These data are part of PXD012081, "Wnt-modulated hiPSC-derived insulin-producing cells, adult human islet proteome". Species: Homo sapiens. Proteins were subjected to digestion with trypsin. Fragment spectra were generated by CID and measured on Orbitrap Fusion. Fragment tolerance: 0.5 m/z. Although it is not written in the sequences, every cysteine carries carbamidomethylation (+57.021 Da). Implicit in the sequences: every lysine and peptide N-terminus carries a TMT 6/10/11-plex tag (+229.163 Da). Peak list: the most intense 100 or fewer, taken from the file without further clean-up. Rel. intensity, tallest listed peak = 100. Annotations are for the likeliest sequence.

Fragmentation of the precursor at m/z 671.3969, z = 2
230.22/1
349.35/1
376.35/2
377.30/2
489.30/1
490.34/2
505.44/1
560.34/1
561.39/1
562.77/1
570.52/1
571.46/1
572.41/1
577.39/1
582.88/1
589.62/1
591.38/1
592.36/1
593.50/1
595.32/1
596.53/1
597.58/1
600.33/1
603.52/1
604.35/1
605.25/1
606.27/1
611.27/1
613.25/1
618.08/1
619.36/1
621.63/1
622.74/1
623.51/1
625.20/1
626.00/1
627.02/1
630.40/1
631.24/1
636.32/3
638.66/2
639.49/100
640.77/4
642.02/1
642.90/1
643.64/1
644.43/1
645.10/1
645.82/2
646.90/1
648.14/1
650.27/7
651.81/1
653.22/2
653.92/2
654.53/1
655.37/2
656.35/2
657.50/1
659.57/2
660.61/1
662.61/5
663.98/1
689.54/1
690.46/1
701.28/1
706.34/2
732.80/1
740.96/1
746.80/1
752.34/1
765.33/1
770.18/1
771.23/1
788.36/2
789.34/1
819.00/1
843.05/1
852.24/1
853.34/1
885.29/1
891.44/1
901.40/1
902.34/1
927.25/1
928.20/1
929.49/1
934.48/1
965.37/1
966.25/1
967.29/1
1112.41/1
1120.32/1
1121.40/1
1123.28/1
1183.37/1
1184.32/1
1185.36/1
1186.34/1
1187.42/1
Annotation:
y1 +K 376.35
y3 +M(+15.99)L 636.32
b2 +FL 490.34
precursor-H2O²⁺ 662.61
Peptide: FLSEM(+15.99)LK
Match confidence: 90%
Not ruled out: none close
Modified residues: oxidation on M5 | Calculated monoisotopic mass: 1340.7780 Da | Backbone bonds with an ion: 3 of 6 | Protein: Desmoplakin (DSP, P15924) | Position in protein: 1016-1022 | Taxon: Homo sapiens